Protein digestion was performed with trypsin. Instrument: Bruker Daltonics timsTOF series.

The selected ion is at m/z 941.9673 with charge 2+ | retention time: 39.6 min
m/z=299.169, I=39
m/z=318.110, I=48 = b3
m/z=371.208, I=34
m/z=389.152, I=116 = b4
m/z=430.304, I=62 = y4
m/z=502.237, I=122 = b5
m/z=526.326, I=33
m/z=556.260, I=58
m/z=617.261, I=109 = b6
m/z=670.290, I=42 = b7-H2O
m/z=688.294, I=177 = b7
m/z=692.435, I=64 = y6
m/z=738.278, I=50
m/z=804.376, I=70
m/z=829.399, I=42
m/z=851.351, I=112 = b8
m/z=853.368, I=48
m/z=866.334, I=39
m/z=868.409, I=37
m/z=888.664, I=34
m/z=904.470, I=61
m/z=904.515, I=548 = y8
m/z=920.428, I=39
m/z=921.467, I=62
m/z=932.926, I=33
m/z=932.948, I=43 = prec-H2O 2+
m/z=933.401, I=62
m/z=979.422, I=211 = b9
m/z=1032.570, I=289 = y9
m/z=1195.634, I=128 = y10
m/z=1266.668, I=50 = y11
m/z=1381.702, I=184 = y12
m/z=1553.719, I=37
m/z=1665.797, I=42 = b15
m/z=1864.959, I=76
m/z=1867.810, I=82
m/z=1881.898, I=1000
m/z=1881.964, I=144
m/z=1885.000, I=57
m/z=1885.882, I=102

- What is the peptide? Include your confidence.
  - MADAIDAYQPDYVVLAK (0.99)

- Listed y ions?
  y4, y6, y8, y9, y10, y11 and y12.